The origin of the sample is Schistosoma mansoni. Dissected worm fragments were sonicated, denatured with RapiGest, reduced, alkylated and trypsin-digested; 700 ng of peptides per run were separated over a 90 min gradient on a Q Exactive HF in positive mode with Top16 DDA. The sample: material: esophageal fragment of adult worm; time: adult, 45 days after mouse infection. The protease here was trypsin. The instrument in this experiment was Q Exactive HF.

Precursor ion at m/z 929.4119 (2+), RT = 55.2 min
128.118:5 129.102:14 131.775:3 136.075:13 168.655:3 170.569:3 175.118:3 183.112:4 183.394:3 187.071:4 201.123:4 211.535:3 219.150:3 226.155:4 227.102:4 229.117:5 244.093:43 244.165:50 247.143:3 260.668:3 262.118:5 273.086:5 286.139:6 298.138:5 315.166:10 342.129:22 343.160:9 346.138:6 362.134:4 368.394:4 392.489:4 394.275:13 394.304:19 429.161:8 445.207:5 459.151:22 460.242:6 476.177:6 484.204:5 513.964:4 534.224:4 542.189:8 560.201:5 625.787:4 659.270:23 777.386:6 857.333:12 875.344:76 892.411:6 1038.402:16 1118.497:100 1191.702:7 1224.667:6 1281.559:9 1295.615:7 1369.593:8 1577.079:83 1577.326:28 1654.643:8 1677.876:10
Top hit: GGEVFSYPEDSMVTDPK - confident, 99%
Modifications: none
Elemental formula: C81H120N18O30S
Monoisotopic mass: 1856.8138 Da
Mass error: -2.5 ppm
Explained intensity: 43%
Bonds covered: 8 of 16
From protein: Ubiquitin carboxyl-terminal hydrolase (G4LXM5)
Protein positions: 261-277
Neutral mass: 1856.809 Da
Annotated peaks:
m/z 129.10: y1-18
m/z 136.08: Y immonium
m/z 226.16: y2-18
m/z 244.09: b3
m/z 244.17: y2
m/z 286.14: int GEV
m/z 315.17: a4
m/z 342.13: int PED
m/z 343.16: b4
m/z 429.16: int PEDS
m/z 460.24: y4
m/z 560.20: int PEDSM
m/z 659.27: int PEDSMV
m/z 777.39: y7
m/z 892.41: y8
m/z 1118.50: y10
m/z 1281.56: y11